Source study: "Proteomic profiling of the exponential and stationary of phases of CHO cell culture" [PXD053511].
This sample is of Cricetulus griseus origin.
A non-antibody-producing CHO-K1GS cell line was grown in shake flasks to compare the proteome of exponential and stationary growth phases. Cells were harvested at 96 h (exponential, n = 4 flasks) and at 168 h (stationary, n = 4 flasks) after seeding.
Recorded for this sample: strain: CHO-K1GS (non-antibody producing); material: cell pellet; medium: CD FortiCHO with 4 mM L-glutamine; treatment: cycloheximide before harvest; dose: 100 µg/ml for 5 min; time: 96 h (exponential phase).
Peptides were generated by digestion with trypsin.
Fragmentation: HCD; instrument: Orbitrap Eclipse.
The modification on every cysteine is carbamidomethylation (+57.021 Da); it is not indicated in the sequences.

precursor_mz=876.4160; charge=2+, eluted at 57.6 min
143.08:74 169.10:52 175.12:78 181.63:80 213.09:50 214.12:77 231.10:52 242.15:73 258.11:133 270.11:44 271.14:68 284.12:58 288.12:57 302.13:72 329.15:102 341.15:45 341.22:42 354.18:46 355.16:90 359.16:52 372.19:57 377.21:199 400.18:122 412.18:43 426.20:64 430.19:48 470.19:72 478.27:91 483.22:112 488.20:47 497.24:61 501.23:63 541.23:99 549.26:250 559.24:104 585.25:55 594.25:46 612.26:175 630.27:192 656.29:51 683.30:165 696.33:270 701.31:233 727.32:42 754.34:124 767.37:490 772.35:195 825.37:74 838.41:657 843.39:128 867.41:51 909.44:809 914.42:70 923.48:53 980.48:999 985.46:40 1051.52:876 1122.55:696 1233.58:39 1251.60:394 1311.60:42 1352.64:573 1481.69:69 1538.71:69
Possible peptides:
  AAAGETEAAAAAAFGDTTR [99%]
Modifications: none; Elemental formula: C72H114N22O29; Explained intensity: 87%; Bond coverage: 15 of 18; Measured neutral mass: 1750.817 Da
Marked peaks: 980.48 (y10); 1051.52 (y11); 909.44 (y9); 1122.55 (y12); 838.41 (y8); 1352.64 (y14); 767.37 (y7); 1251.60 (y13); 696.33 (y6); 549.26 (y5); 701.31 (b8); 377.21 (y3); 772.35 (b9); 630.27 (b7); 612.26 (b7-H2O); 683.30 (b8-H2O); 258.11 (AGE internal); 843.39 (b10); 754.34 (b9-H2O); 400.18 (b5); 483.22 (b6-H2O); 329.15 (AAGE internal); 175.12 (y1); 214.12 (b3); 825.37 (b10-H2O); 143.08 (b2); 302.13 (TEA internal); 914.42 (b11); 1481.69 (y15); 1538.71 (y16); 271.14 (b4); 501.23 (b6); 284.12 (TEA-H2O internal); 372.19 (a5); 288.12 (GET internal); 359.16 (AGET internal); 231.10 (ET internal); 867.41 (precursor-H2O(2+)); 213.09 (ET-H2O internal); 270.11 (GET-H2O internal); 985.46 (b12); 1233.58 (y13-H2O)